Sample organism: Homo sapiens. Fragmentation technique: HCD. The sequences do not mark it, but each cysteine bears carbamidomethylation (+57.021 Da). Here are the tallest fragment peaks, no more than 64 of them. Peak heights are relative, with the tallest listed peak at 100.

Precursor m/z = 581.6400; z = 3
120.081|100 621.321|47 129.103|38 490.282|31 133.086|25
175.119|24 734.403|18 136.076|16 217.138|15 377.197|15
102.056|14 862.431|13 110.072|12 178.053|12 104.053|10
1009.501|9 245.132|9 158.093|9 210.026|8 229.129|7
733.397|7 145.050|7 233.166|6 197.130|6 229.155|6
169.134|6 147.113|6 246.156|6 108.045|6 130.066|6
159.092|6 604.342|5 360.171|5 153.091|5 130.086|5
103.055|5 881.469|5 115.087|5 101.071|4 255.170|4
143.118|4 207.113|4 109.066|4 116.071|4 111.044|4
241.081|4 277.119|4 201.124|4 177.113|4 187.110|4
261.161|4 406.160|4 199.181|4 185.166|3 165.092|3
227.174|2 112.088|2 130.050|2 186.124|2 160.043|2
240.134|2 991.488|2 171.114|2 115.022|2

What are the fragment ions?
175.119 y1 +R, 246.156 y2 +A, 377.197 y3 +M, 490.282 y4 +L, 621.321 y5 +M, 734.403 y6 +I, 881.469 y7 +F, 604.342 b5, 733.397 b6 +E, 862.431 b7 +E, 1009.501 b8 +F, 158.093 y1-NH3, 229.129 y2-NH3, 360.171 y3-NH3, 240.134 b2-NH3, 177.113 b3-NH3++, 991.488 b8-H2O, 201.124 internal LS, 217.138 internal IM-CO, 233.166 internal FI-CO, 245.132 internal IM, 261.161 internal FI, 277.119 internal FE, 406.160 internal FEE, 101.071 Q immonium, 102.056 E immonium, 104.053 M immonium, 112.088 R-NH3 immonium, 120.081 F immonium

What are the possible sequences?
{"KQLSFEEFIMLMAR": 0.99}

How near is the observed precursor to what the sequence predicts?
By calculation the m/z is 581.6371, which means an error of +4.9 ppm.

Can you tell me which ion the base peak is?
The ion at m/z 120.081 is F immonium, corresponding to the immonium ion of phenylalanine.